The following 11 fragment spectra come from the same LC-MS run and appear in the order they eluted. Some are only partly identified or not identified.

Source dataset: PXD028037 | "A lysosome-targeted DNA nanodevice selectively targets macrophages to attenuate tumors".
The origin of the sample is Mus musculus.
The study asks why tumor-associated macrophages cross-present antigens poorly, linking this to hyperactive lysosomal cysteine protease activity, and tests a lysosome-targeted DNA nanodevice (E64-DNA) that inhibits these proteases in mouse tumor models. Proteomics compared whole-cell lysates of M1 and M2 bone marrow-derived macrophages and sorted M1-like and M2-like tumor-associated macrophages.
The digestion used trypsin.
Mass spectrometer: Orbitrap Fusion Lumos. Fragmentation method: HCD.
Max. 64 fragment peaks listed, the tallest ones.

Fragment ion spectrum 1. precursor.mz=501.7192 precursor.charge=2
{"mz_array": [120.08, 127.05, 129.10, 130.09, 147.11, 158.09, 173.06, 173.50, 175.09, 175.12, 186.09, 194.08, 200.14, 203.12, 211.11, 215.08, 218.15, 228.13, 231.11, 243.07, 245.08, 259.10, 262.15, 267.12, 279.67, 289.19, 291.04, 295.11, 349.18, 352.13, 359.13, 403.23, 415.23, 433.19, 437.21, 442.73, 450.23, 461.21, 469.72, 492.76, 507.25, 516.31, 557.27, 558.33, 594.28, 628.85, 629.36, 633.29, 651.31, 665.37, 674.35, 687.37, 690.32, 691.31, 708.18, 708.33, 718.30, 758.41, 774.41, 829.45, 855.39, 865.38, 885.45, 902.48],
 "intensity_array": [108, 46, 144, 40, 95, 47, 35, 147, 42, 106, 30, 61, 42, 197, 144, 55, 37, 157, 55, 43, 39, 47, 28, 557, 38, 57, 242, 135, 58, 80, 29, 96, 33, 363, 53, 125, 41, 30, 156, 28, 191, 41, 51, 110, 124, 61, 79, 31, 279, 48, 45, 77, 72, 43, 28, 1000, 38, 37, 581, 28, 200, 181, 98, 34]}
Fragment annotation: 175.12 [y1 +R], 262.15 [y2 +S], 349.18 [y3 +S], 450.23 [y4 +T], 507.25 [y5 +G], 594.28 [y6 +S], 651.31 [y7 +G], 708.33 [y8 +G], 855.39 [y9 +F], 295.11 [b2 +M(ox)F], 352.13 [b3 +G], 158.09 [y1-NH3], 633.29 [y7-H2O], 690.32 [y8-H2O], 691.31 [y8-NH3], 231.11 [b2-CH4SO], 267.12 [a2], 469.72 [prec-CH4SO^2], 259.10 [internal GGSG], 120.08 [immonium F]
Hits:
1. M(ox)FGGSGTSSR (99%)
PTMs: oxidation on M1; Calculated mass: 1001.4236 Da

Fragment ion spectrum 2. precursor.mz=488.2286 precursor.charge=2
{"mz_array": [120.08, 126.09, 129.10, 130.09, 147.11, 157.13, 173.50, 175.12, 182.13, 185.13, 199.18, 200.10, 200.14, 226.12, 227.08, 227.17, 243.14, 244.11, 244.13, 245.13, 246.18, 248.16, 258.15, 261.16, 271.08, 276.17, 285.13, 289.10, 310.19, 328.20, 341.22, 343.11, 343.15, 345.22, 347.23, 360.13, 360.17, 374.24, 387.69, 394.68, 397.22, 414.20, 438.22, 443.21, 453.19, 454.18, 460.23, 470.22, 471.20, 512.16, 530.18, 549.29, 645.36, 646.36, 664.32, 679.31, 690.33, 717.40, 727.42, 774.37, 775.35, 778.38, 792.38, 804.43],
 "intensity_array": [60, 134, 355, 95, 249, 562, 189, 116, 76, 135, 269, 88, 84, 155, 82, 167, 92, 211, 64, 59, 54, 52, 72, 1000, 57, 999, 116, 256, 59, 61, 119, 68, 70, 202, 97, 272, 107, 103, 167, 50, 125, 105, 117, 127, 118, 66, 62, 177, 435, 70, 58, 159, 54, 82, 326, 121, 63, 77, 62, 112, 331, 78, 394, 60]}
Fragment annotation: no ion series assigned
Hits: no peptide assigned

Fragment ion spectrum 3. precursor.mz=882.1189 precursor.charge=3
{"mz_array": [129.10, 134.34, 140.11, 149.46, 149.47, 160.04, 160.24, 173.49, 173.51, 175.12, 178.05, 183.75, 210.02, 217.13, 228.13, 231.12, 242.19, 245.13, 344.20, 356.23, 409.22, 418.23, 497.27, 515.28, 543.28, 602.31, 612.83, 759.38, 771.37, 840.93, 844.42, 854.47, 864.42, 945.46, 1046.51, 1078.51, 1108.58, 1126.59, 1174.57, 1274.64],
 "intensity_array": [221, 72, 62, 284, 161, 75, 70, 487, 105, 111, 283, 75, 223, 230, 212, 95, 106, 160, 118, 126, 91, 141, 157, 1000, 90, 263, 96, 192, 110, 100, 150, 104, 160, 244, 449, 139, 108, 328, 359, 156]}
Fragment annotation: no ion series assigned
Hits: not identified
Several fragments fit a peptide of similar m/z: LKNPSSQVSGQPFVQTTNQSPPSSK (3+), giving 242.19 [b2], 356.23 [b3], 418.23 [y4], 515.28 [y5], 602.31 [y6], 844.42 [y8], 854.47 [b8], 945.46 [y9], 1046.51 [y10], 1126.59 [b11], 1174.57 [y11]

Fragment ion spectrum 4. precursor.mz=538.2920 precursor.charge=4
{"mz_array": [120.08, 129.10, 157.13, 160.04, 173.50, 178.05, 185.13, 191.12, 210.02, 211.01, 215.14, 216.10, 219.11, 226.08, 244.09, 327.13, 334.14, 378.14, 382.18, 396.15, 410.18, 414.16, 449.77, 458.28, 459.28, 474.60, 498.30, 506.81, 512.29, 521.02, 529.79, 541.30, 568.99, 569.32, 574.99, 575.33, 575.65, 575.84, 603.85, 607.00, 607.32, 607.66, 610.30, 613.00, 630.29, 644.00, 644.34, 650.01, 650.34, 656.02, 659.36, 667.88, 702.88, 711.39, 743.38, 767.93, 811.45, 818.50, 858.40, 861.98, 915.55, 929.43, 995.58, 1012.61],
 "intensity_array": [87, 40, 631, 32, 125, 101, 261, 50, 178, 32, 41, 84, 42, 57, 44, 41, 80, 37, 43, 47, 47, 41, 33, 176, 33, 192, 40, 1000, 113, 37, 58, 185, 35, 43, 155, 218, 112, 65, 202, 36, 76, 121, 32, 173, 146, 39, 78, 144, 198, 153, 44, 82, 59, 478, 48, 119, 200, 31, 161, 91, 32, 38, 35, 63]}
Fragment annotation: 818.50 [y7], 915.55 [y8 +P], 458.28 [y8^2], 1012.61 [y9 +P], 506.81 [y9^2], 603.85 [y11^2 +GH], 667.88 [y12^2 +Q], 711.39 [y13^2 +S], 474.60 [y13^3], 767.93 [y14^2 +I], 512.29 [y14^3], 811.45 [y15^2 +S], 541.30 [y15^3], 861.98 [y16^2 +T], 574.99 [y16^3], 613.00 [y17^3 +N], 656.02 [y18^3 +E], 185.13 [b2 +AL], 449.77 [y8-NH3^2], 995.58 [y9-NH3], 498.30 [y9-NH3^2], 659.36 [y12-NH3^2], 702.88 [y13-NH3^2], 157.13 [a2], 216.10 [internal NT], 226.08 [internal EN-H2O], 244.09 [internal EN], 410.18 [internal SQGH]
Hits:
1. ALENTSISQGHPPPVPRPPR (99%)
PTMs: none; Calculated mass: 2149.1392 Da

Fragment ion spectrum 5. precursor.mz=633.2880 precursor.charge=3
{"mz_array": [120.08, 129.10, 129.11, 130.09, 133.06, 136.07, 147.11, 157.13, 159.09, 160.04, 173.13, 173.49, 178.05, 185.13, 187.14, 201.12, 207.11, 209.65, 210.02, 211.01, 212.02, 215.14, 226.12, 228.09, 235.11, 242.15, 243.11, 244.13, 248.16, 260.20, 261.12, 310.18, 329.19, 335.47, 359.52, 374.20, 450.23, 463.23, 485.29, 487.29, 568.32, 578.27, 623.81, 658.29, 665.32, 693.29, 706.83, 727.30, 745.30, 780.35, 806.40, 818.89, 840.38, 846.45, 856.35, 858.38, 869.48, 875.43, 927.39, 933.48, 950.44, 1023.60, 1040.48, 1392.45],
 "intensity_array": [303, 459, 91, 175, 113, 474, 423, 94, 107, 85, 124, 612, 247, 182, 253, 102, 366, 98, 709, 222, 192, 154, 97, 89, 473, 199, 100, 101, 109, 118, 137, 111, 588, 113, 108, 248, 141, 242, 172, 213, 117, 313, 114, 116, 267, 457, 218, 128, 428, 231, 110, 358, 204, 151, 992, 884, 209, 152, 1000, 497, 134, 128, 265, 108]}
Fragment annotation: 147.11 [y1 +K], 463.23 [y4 +C(cam)GV], 693.29 [y6 +DD], 856.35 [y7 +Y], 927.39 [y8 +A], 1040.48 [y9 +I], 244.13 [b2 +DK], 745.30 [b7], 858.38 [b8 +I], 129.10 [y1-H2O], 130.09 [y1-NH3], 226.12 [b2-H2O], 727.30 [b7-H2O], 840.38 [b8-H2O], 136.07 [immonium Y]
Hits:
1. DKEAEDGIIAYDDC(cam)GVK (99%)
PTMs: carbamidomethylation on C14; Calculated mass: 1896.8411 Da

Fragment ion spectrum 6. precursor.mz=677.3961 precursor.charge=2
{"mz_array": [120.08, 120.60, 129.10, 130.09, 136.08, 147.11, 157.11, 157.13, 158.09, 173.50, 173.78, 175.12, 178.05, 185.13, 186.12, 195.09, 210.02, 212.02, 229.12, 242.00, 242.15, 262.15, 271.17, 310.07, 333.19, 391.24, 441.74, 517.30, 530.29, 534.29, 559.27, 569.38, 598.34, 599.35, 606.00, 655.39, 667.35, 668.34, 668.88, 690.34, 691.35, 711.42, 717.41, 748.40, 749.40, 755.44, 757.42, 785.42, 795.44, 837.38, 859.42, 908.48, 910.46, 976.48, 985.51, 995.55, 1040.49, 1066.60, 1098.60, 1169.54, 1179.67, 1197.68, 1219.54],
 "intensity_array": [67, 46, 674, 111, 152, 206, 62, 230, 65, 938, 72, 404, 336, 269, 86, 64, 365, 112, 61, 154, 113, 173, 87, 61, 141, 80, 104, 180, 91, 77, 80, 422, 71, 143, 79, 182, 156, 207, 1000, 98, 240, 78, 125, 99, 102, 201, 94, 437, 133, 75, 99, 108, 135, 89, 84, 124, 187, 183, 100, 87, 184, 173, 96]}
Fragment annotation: 175.12 [y1 +R], 569.38 [y5], 755.44 [y7 +GE], 985.51 [y9 +TE], 1098.60 [y10 +L], 1197.68 [y11 +V], 599.35 [b5], 785.42 [b7 +GE], 441.74 [b8^2 +P], 995.55 [b9 +L], 1066.60 [b10 +A], 1179.67 [b11 +L], 157.11 [y1-H2O], 158.09 [y1-NH3], 271.17 [y2-NH3], 757.42 [a7], 668.88 [prec-NH3^2]
Hits:
1. RVLTEGEPLALR (99%)
PTMs: none; Calculated mass: 1352.7776 Da

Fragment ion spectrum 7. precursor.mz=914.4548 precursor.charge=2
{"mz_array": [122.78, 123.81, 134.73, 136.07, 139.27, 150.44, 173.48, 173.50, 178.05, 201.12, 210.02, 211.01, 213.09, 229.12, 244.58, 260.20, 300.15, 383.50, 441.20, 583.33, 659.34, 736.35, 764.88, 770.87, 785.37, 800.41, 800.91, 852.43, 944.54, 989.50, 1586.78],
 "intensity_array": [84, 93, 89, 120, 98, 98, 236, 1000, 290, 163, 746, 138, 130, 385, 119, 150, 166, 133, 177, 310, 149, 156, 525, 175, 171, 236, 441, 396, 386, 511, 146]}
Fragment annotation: 260.20 [y2 +LK], 583.33 [y4 +WH], 852.43 [y7 +GPD], 989.50 [y8 +H], 764.88 [y13^2], 800.41 [y14^2 +A], 229.12 [b2 +VE], 300.15 [b3 +A], 201.12 [a2], 441.20 [internal PDVE], 800.91 [y14^2+i]
Hits:
1. VEAPDVEVHGPDWHLK (90%)
PTMs: none; Calculated mass: 1826.8951 Da

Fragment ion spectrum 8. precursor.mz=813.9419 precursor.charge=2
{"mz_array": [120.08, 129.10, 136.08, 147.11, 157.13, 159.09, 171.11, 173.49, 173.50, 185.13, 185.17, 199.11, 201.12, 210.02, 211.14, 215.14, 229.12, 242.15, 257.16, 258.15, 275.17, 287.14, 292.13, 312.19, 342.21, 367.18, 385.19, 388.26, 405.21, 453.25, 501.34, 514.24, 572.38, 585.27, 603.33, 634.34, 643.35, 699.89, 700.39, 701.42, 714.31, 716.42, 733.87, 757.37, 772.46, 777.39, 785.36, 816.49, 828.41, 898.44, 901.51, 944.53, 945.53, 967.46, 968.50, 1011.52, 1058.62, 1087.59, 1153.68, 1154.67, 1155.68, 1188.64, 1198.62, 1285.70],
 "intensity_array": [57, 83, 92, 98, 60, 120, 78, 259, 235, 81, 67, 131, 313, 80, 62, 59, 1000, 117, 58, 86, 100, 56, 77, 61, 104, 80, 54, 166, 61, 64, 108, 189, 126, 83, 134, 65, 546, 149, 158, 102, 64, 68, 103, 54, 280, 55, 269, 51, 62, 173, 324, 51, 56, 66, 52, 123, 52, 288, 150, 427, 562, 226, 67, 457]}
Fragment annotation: 147.11 [y1 +K], 275.17 [y2 +Q], 388.26 [y3 +I], 501.34 [y4 +I], 572.38 [y5 +A], 701.42 [y6 +E], 772.46 [y7 +A], 901.51 [y8 +E], 1087.59 [y9 +W], 1188.64 [y10 +T], 1285.70 [y11 +P], 643.35 [y11^2], 699.89 [y12^2 +L], 229.12 [b2 +VE], 342.21 [b3 +L], 129.10 [y1-H2O], 257.16 [y2-H2O], 258.15 [y2-NH3], 634.34 [y11-H2O^2], 201.12 [a2], 157.13 [internal AI-CO], 171.11 [internal PT-CO], 185.13 [internal AI], 199.11 [internal PT], 211.14 [internal LP], 242.15 [internal IQ], 312.19 [internal LPT], 367.18 [internal PTW-H2O], 385.19 [internal PTW], 514.24 [internal PTWE], 585.27 [internal PTWEA], 714.31 [internal PTWEAE], 159.09 [immonium W], 700.39 [y12^2+i]
Hits:
1. VELPTWEAEAIIQK (99%)
PTMs: none; Calculated mass: 1625.8665 Da

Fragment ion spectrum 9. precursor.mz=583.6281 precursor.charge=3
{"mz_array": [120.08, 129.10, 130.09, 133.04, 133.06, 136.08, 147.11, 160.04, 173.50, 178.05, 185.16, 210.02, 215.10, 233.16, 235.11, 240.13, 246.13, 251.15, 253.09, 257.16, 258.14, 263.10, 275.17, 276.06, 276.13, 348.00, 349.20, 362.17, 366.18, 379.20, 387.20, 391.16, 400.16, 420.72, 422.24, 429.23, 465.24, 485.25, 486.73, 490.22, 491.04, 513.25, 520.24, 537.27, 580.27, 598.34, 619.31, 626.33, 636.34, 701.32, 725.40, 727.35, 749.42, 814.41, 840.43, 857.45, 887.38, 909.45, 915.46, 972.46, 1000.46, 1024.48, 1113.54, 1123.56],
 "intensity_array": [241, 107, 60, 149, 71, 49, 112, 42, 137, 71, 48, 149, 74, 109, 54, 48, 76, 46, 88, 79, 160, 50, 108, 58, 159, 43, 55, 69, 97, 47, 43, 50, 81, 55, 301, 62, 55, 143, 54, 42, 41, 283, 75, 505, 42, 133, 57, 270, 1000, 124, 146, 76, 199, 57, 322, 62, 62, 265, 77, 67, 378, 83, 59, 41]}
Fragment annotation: 147.11 [y1 +K], 275.17 [y2 +Q], 422.24 [y3 +F], 537.27 [y4 +D], 636.34 [y5 +V], 749.42 [y6 +I], 909.45 [y7 +C(cam)], 1024.48 [y8 +D], 513.25 [b4], 626.33 [b5 +I], 725.40 [b6 +V], 840.43 [b7 +D], 420.72 [b7^2], 1000.46 [b8 +C(cam)], 1113.54 [b9 +I], 129.10 [y1-H2O], 130.09 [y1-NH3], 257.16 [y2-H2O], 258.14 [y2-NH3], 520.24 [y4-NH3], 619.31 [y5-NH3], 233.16 [a2], 598.34 [a5], 972.46 [a8], 215.10 [internal VD], 235.11 [internal FD-CO], 251.15 [internal HI], 253.09 [internal DH], 263.10 [internal FD], 276.06 [internal DC(cam)], 276.13 [internal FQ], 362.17 [internal VDF], 366.18 [internal DHI], 391.16 [internal DFQ], 400.16 [internal FDH], 120.08 [immonium F], 133.04 [immonium C(cam)]
Hits:
1. LFDHIVDC(cam)IVDFQK (99%)
PTMs: carbamidomethylation on C8; Calculated mass: 1747.8603 Da
Probable second peptide in the scan: EASIYTGITLSEYFR (3+), giving 485.25 [y3], 701.32 [y5], 814.41 [y6], 915.46 [y7]

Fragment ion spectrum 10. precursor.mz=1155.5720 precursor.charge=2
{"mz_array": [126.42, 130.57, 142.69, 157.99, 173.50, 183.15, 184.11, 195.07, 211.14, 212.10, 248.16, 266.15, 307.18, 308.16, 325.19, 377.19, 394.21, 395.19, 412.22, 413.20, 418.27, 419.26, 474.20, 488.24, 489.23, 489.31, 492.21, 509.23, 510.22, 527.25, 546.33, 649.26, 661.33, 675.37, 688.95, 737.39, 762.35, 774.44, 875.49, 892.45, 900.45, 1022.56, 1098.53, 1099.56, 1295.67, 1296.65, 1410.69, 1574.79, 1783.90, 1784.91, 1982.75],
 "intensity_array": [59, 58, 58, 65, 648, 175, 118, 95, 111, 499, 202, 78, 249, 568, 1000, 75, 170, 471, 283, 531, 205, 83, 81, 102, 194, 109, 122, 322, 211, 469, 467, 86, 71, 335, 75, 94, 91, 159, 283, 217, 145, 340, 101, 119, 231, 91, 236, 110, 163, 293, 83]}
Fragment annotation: 248.16 [y2 +TK], 418.27 [y4 +GL], 489.31 [y5 +A], 546.33 [y6 +G], 675.37 [y7 +E], 774.44 [y8 +V], 875.49 [y9 +T], 1022.56 [y10 +F], 1295.67 [y12 +C(cam)I], 1410.69 [y13 +D], 1783.90 [y16 +PLY], 892.45 [y16^2], 1098.53 [y20^2], 212.10 [b2 +NP], 325.19 [b3 +L], 412.22 [b4 +S], 527.25 [b5 +D], 737.39 [b7 +PL], 900.45 [b8 +Y], 195.07 [b2-NH3], 307.18 [b3-H2O], 308.16 [b3-NH3], 394.21 [b4-H2O], 395.19 [b4-NH3], 509.23 [b5-H2O], 510.22 [b5-NH3], 184.11 [a2], 183.15 [internal PL-CO], 211.14 [internal PL], 413.20 [internal PLSD], 489.23 [internal DPLY], 649.26 [internal PLYDC(cam)], 762.35 [internal PLYDC(cam)I], 1784.91 [y16+i]
Hits:
1. NPLSDPLYDC(cam)IFTVEGAGLTK (99%)
PTMs: carbamidomethylation on C10; Calculated mass: 2309.1249 Da

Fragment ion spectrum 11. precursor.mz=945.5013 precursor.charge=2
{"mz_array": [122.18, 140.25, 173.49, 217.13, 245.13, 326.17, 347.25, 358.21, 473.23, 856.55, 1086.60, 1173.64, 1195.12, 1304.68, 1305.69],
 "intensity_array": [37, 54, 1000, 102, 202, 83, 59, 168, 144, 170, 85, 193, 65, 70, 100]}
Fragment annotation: 856.55 [y8], 1086.60 [y10 +DD], 1173.64 [y11 +S], 1304.68 [y12 +M], 326.17 [b3 +DLP], 473.23 [b4 +F], 358.21 [internal LPF], 1305.69 [y12+i]
Hits:
1. DLPFLMSDDPIVTSLVK (90%)
PTMs: none; Calculated mass: 1888.9856 Da